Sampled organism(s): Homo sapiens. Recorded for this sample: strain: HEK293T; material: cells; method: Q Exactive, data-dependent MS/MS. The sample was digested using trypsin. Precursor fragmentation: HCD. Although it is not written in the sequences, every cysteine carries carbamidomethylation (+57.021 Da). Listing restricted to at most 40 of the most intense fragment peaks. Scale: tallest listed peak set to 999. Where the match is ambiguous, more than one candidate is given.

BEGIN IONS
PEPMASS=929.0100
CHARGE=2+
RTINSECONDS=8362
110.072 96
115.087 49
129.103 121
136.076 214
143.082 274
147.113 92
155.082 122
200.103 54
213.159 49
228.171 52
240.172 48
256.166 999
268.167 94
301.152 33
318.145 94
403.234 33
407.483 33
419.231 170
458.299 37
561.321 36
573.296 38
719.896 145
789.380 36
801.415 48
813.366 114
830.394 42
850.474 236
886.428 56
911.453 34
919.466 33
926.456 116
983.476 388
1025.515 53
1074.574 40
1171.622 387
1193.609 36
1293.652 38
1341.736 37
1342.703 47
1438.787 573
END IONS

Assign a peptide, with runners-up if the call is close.
[Carbamyl]-VIYPGLPSHPQHELVK, probability 99%

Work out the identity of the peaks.
y1 +K = 147.113; y7 = 850.474; y9 +SH = 1074.574; y10 +P = 1171.622; y12 +GL = 1341.736; y13 +P = 1438.787; y13++ = 719.896; y14++ +Y = 801.415; b1 +[Carbamyl]-V = 143.082; b2 +I = 256.166; b3 +Y = 419.231; b5 +PG = 573.296; y1-H2O = 129.103; a1 = 115.087; a2 = 228.171; int PG = 155.082; int LV = 213.159; int PGL = 268.167; int YPG = 318.145; immonium H = 110.072; immonium Y = 136.076

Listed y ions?
y1, y7, y9, y10, y12, y13 and y14.

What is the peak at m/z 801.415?
m/z 801.415: y14++, the last 14 residues (YPGLPSHPQHELVK), charge 2+.